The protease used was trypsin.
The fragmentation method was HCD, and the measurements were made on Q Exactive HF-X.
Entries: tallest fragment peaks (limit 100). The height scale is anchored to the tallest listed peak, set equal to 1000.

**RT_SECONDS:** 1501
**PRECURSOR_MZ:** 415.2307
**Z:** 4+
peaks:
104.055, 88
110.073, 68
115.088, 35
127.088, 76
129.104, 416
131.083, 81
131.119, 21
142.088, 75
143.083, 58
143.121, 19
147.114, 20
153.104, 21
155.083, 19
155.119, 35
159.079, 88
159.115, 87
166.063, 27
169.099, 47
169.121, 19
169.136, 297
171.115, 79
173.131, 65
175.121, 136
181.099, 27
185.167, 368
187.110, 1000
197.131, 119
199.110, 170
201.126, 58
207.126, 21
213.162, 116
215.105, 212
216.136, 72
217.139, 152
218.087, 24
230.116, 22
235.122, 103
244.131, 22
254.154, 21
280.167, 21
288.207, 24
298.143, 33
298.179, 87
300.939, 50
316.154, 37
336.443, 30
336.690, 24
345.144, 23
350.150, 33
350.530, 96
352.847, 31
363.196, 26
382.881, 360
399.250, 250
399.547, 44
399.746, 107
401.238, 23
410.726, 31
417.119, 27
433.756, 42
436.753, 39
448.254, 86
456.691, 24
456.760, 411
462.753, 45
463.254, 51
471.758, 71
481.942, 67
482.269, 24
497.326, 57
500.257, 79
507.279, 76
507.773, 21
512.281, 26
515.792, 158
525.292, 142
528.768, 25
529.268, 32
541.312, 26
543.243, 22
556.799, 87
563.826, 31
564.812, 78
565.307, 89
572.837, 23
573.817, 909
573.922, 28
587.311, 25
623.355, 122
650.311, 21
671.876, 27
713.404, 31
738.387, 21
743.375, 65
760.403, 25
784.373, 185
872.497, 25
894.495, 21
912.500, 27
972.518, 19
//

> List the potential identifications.
DVTPVPHN(+0.98)GSRPPKR
Confidence in the match: high

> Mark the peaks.
- imm(H), 110.073
- internal PV-CO, 169.136
- internal TP-CO, 171.115
- internal VT-CO, 173.131
- y1, 175.121
- internal TP-H2O, 181.099
- a2, 187.110
- internal PV, 197.131
- internal TP, 199.110
- internal VT, 201.126
- internal PH-CO, 207.126
- b2, 215.105
- internal PH, 235.122
- internal VTP-H2O, 280.167
- b3-H2O, 298.143
- internal VTP, 298.179
- b3, 316.154
- y12(4+), 336.443
- y12(4+) M+1, 336.690
- internal PHN(+0.98), 350.150
- y9(3+), 350.530
- y10(3+), 382.881
- y7(2+), 399.250
- p-H2O(4+), 410.726
- y12(3+), 448.254
- y8(2+), 456.760
- y13(3+), 481.942
- y4, 497.326
- b5, 512.281
- y9(2+), 525.292
- y10-H2O(2+), 564.812
- y10-NH3(2+), 565.307
- y10(2+), 573.817
- y11(2+), 623.355
- internal PHN(+0.98)GSR, 650.311
- y12(2+), 671.876
- y13-H2O(2+), 713.404
- y8-H2O, 894.495
- y8, 912.500